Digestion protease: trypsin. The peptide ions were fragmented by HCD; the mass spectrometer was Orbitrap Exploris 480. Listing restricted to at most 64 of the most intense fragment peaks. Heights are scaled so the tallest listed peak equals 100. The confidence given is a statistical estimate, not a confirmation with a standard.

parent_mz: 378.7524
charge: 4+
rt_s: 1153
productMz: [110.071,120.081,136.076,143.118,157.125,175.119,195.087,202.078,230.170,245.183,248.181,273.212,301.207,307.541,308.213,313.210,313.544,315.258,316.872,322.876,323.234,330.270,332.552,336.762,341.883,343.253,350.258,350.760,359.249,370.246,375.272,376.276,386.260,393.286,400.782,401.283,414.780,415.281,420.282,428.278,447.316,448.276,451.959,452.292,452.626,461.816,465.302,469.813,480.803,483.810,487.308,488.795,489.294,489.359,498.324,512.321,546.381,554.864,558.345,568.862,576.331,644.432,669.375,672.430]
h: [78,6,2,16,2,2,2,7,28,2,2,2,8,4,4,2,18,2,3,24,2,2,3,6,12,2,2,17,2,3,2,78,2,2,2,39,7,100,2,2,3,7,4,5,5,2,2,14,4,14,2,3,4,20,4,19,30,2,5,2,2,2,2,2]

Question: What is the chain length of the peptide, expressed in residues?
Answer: 7 amino acid residues.

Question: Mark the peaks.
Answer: [(376.276, "y1 +K(tmt)"), (489.359, "y2 +L"), (245.183, "y2++"), (546.381, "y3 +G"), (343.253, "b1 +(tmt)-L"), (350.760, "b2++ +K(tmt)"), (415.281, "b3++ +E"), (483.810, "b4++ +H"), (322.876, "b4+++"), (512.321, "b5++ +G"), (341.883, "b5+++"), (568.862, "b6++ +L"), (359.249, "y1-NH3"), (315.258, "a1"), (195.087, "int. HG"), (487.308, "int. K(tmt)E"), (110.071, "H immonium"), (230.170, "whole tag")]

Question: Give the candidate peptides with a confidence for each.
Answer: (tmt)-LK(tmt)EHGLK(tmt) 98%

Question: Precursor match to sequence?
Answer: Since the calculated m/z is 378.7524, the error works out to +0.1 ppm.

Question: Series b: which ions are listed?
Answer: b1, b2, b3, b4, b5 and b6.

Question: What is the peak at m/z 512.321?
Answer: The ion b5++ gives the peak at m/z 512.321; it corresponds to the first 5 residues (LKEHG), charge 2+.

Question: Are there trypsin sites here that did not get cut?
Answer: 1, namely after K2.